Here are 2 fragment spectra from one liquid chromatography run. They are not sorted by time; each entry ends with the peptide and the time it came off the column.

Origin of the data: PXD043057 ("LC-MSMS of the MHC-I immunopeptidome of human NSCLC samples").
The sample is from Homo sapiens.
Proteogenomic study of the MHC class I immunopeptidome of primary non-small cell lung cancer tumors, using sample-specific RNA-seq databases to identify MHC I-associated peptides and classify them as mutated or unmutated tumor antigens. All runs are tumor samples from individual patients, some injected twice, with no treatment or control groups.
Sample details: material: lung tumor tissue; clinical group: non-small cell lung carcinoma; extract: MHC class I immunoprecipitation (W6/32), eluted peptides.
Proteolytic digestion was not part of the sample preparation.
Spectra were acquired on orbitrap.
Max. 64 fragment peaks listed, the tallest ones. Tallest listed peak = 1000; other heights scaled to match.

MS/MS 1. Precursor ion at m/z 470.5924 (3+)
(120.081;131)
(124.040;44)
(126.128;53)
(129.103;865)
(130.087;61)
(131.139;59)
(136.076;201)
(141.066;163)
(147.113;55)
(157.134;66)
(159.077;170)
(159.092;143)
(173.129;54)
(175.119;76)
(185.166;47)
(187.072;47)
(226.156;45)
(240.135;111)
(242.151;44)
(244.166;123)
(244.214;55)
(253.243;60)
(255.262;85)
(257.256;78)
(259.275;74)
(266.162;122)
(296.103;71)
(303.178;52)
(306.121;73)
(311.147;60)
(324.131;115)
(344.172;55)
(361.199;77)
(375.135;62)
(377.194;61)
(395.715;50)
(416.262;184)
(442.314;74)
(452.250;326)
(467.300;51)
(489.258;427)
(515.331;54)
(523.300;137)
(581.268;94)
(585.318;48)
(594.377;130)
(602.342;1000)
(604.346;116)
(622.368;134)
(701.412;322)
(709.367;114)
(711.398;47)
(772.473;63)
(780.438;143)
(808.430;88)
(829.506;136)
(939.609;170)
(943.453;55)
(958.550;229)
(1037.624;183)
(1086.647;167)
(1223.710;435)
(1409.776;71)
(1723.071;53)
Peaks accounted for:
mz,ion
361.199,y2
489.258,y3
602.342,y4
701.412,y5
829.506,y6
958.550,y7
1086.647,y8
1223.710,y9
187.072,b2
324.131,b3
581.268,b5
709.367,b6
808.430,b7
344.172,y2-NH3
585.318,y4-NH3
306.121,b3-H2O
395.715,b7-H2O^2
159.077,a2
780.438,a7
1409.776,parent
242.151,internal LQ
266.162,internal HK
523.300,internal HKEK
159.092,imm. W
Call: GEHKEKVLQRW
Estimated confidence: 0.99
RT: 44.0 min

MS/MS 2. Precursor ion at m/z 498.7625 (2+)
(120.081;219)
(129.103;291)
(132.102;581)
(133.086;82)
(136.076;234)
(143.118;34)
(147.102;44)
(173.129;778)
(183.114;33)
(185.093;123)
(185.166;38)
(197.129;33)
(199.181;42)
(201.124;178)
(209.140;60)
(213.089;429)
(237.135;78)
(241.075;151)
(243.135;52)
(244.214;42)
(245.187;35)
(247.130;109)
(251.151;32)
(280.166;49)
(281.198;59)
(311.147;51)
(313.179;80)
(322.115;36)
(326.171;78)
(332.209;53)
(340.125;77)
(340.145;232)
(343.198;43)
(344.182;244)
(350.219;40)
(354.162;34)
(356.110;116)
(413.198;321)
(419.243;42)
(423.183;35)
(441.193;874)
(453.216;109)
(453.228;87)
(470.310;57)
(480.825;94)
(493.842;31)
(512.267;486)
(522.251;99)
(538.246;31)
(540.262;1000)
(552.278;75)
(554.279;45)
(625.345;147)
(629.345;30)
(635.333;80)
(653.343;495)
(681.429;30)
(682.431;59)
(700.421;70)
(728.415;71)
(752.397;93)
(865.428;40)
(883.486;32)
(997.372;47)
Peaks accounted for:
mz,ion
132.102,y1
247.130,y2
344.182,y3
201.124,b2
441.193,b4
540.262,b5
653.343,b6
865.428,b8
326.171,y3-H2O
183.114,b2-H2O
423.183,b4-H2O
522.251,b5-H2O
635.333,b6-H2O
173.129,a2
413.198,a4
512.267,a5
185.093,internal PD-CO
209.140,internal HV-CO
213.089,internal PD
237.135,internal HV
241.075,internal CH
340.145,internal CHV
350.219,internal HVL
354.162,internal LCH
453.228,internal LCHV
Call: SLCHVLPDL
Estimated confidence: 0.99
RT: 106.4 min